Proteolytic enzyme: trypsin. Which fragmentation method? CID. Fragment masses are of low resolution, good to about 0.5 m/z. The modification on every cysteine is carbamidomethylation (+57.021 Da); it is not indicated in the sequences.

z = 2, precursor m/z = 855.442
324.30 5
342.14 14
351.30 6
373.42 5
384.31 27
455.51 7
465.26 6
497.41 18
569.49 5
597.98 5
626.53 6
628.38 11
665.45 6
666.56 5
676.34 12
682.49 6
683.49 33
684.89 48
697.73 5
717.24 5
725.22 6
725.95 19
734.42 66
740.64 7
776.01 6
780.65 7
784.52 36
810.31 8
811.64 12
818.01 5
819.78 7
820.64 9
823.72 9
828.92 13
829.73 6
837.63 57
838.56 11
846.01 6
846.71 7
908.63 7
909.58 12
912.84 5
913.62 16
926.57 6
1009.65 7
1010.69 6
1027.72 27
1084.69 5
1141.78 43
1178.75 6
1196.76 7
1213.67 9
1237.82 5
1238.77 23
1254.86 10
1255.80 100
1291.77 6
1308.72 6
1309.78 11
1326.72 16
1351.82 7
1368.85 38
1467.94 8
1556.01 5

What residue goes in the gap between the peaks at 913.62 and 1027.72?
A gap of 114.10 fits asparagine (N), residue mass 114.04.

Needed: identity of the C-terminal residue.
Lysine, symbol K.

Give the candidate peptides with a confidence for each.
EIVINNNETGEITQK[Label:13C(6)15N(2)] (secure, 99%)

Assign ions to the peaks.
y3: 384.31
y4: 497.41
y5: 626.53
y7: 784.52
y8: 913.62
y9: 1027.72
y10: 1141.78
y11: 1255.80
y11^2: 628.38
y12: 1368.85
y12^2: 684.89
y13: 1467.94
y13^2: 734.42
b3: 342.14
b4: 455.51
b5: 569.49
b8: 926.57
b10: 1084.69
b11: 1213.67
b12: 1326.72
b14: 1556.01
y11-H2O: 1237.82
y11-NH3: 1238.77
y12-NH3: 1351.82
b3-H2O: 324.30
b8-H2O: 908.63
b8-NH3: 909.58
b11-NH3: 1196.76
b12-H2O: 1308.72
b12-NH3: 1309.78
y6 or b6: 683.49
parent-H2O^2: 846.71